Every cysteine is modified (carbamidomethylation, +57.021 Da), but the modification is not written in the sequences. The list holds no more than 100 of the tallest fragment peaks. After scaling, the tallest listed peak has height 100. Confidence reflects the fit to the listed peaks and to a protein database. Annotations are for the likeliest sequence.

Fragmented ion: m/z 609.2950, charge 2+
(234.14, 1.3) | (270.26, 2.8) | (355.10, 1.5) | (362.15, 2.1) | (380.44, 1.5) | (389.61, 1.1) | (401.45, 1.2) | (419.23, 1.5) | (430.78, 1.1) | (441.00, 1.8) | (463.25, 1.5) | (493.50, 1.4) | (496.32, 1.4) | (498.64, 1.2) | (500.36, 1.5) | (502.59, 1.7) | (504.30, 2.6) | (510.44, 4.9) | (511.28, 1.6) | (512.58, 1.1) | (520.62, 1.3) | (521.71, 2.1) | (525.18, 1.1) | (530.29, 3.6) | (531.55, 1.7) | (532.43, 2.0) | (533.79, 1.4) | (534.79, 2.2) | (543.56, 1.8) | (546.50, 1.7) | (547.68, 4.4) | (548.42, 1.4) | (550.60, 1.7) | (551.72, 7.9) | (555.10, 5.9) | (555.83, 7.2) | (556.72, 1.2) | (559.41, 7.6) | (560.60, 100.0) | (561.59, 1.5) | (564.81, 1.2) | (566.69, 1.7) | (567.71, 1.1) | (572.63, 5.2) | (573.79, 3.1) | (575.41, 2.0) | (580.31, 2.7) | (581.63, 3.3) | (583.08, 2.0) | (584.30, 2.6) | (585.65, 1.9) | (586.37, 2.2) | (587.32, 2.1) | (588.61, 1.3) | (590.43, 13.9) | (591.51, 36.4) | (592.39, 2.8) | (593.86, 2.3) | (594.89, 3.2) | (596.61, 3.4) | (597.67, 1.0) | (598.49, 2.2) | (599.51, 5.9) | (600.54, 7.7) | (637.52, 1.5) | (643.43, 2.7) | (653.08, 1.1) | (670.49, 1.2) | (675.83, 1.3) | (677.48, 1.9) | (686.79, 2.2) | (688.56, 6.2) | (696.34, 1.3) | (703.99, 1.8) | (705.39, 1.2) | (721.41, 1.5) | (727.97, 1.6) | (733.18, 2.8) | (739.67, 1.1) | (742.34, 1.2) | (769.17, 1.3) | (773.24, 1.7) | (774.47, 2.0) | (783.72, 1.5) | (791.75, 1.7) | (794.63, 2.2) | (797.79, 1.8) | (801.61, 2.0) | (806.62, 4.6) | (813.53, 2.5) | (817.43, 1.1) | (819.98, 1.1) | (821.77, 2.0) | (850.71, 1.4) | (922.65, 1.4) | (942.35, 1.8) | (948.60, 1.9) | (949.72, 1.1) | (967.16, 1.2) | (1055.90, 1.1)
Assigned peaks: 560.60 [p-H3PO4 2+]; 590.43 [y(6)-H3PO4]; 599.51 [b(6)-H2O]; 530.29 [b(5)]; 270.26 [b(3)]; 584.30 [y(5)-NH3]; 801.61 [y(7)]
First choice: TPAFLSSS(+79.97)LSK
ID confidence: uncertain
Also possible: TPAFLSSSLS(+79.97)K - outside chance; TPAFLSS(+79.97)SLSK - outside chance; TPAFLS(+79.97)SSLSK - outside chance
Positional isomers that this scan does not fully resolve.
From protein: ADP-ribosylation factor GTPase-activating protein AGD12 (AGD12, Q9FVJ3)
Location: 146-156
Species: Arabidopsis thaliana
Precursor neutral mass: 1216.575 Da

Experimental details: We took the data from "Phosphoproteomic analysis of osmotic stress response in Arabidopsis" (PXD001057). Sample from Arabidopsis thaliana. Sample details: strain: Columbia-0; genotype: wild type; time: 10 d growth, 5 min treatment; medium: modified Murashige and Skoog liquid medium with 1% sucrose; extract: soluble fraction, phosphopeptides enriched by TiO2; fraction: SCX fraction 5. These spectra were measured on LTQ Orbitrap. Expect fragment mass errors of up to 0.5 m/z.